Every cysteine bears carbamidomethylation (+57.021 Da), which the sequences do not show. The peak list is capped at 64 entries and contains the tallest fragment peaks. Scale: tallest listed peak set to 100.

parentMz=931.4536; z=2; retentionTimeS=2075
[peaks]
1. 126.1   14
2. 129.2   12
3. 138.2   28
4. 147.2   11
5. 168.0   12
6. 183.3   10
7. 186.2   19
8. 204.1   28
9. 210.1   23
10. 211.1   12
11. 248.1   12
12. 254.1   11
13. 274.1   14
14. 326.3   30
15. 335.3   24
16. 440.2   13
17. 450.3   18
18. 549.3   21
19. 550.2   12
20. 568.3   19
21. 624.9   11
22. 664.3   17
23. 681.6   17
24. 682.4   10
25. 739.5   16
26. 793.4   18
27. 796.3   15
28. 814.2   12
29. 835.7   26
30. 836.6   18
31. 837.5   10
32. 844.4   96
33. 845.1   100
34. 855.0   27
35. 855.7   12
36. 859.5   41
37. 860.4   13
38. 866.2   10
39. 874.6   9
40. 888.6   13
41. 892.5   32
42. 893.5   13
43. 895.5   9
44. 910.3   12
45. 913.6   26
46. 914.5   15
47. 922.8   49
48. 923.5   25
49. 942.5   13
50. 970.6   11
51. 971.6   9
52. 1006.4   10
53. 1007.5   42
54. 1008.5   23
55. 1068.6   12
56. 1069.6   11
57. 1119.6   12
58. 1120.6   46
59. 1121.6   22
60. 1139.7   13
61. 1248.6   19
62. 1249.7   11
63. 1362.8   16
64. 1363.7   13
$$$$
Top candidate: SSPLDNKLN[Deamidated]VEDVDSTK
How sure: secure
Alternatives: none
Precursor error: -1.4 ppm; Backbone bonds with an ion: 13 of 16; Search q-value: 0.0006; Order not fixed by the main ion series: P3-L4, T16-K17
Peak assignments: {"844.4": "y15^2", "922.8": "precursor-H2O^2", "1120.6": "y10", "1007.5": "y9", "892.5": "y8", "335.3": "y3", "1008.5": "y9 M+1", "1121.6": "y10 M+1", "549.3": "y5", "1248.6": "y11", "793.4": "y7", "450.3": "y4", "664.3": "y6", "1362.8": "y12", "739.5": "y13^2", "1363.7": "y12 M+1", "893.5": "y8 M+1", "942.5": "a9", "248.1": "y2", "624.9": "y11^2", "254.1": "b3-H2O", "147.2": "y1 or a2", "1249.7": "y11 M+1", "970.6": "b9"}

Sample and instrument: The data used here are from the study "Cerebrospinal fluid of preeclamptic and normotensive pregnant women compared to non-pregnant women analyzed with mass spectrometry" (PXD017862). The material is from Homo sapiens. CSF (1 mL) taken before anesthetic administration, centrifuged within one hour, stored at -80 °C; label-free LC-MS/MS on an Orbitrap Fusion Lumos. Conditions of this sample: material: cerebrospinal fluid. Peptides were produced with trypsin as the protease. For these measurements the instrument was Orbitrap Fusion Lumos and fragmentation was done by HCD. Fragment masses are of low resolution, good to about 0.5 m/z.